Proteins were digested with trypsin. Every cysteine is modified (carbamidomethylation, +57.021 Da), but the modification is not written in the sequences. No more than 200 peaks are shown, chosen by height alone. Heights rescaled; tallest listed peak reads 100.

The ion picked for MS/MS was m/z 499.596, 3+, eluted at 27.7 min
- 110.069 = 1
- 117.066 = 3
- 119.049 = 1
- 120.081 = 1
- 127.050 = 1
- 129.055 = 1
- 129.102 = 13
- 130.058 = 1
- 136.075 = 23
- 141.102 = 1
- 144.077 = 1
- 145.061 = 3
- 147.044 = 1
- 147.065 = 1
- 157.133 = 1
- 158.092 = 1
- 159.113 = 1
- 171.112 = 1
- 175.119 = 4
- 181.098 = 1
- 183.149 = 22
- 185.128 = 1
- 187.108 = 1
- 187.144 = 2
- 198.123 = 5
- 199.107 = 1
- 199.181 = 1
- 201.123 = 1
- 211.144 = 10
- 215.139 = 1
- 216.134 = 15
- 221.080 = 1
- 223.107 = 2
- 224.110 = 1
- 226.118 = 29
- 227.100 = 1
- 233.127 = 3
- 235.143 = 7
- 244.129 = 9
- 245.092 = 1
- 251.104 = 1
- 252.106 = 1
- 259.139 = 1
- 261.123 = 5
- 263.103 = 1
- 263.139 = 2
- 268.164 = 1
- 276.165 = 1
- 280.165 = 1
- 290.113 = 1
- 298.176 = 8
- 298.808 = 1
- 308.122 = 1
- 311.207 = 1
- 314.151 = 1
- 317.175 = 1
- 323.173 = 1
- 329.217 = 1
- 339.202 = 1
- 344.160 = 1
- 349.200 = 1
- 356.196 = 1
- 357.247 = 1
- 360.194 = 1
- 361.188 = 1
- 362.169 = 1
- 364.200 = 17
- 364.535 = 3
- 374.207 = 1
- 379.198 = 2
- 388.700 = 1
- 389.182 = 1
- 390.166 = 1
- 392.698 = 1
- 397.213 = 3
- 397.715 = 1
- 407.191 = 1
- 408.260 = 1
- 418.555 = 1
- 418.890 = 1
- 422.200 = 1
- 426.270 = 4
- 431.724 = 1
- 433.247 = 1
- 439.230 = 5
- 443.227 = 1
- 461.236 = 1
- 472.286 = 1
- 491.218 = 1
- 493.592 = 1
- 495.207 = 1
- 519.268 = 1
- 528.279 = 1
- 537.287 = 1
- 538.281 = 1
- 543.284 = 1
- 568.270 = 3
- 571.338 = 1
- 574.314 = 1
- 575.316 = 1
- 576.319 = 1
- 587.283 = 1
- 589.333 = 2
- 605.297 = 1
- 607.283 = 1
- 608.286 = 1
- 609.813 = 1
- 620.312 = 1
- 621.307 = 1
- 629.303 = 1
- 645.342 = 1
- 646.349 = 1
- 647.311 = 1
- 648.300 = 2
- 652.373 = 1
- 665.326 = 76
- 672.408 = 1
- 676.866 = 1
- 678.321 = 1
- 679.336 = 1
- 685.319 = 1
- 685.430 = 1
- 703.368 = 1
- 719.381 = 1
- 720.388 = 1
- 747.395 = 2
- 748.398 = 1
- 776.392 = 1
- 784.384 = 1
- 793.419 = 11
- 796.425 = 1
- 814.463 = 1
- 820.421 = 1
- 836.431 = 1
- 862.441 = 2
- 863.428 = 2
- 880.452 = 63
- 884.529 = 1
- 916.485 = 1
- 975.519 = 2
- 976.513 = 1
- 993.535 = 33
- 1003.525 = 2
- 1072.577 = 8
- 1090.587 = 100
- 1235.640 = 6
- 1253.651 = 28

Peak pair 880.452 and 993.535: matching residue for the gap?
It works out to 113.083, which fits leucine or isoleucine (L/I) (residue mass 113.084).

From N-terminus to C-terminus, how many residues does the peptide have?
13 residues in total.

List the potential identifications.
GSVYPLSKPEYTR [confident, 99%]

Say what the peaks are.
- y9+, 1090.587
- y5+, 665.326
- y7+, 880.452
- y8+, 993.535
- b3-H2O+, 226.118
- y10+, 1253.651
- immonium Y, 136.075
- internal-PL-CO, 183.149
- a3+, 216.134
- y6+, 793.419
- internal-PL, 211.144
- b3+, 244.129
- internal-PLS, 298.176
- y9-H2O+, 1072.577
- internal-VY-CO, 235.143
- y10-H2O+, 1235.640
- y3+, 439.230
- internal-YP, 261.123
- internal-PLSK, 426.270
- y1+, 175.119
- internal-YP-CO, 233.127
- b2+, 145.061
- a2+, 117.066
- y6++, 397.213
- y4+, 568.270
- y7-H2O+, 862.441
- a4+, 379.198
- y5-NH3+, 648.300
- internal-VY, 263.139
- y8-H2O+, 975.519
- y7-NH3+, 863.428
- internal-SV-CO, 159.113
- internal-YPL, 374.207
- internal-YPLS, 461.236
- y10+++, 418.555
- y5-H2O+, 647.311
- internal-PE-CO, 199.107
- b2-H2O+, 127.050
- internal-PLS-H2O, 280.165
- y7-H2O++, 431.724
- internal-LS, 201.123
- internal-LSK, 329.217
- y11++, 676.866
- b4+, 407.191
- internal-SV, 187.108
- internal-PEY, 390.166
- internal-LSK-H2O, 311.207
- y2+, 276.165
- b4-H2O+, 389.182
- y1-NH3+, 158.092
- y3-NH3+, 422.200
- y6-NH3+, 776.392
- p-H2O+++, 493.592
- y6-NH3++, 388.700
- internal-PE, 227.100
- y6++ isotope, 397.715
- y2-NH3+, 259.139
- y10+++ isotope, 418.890
- y9-NH3++, 537.287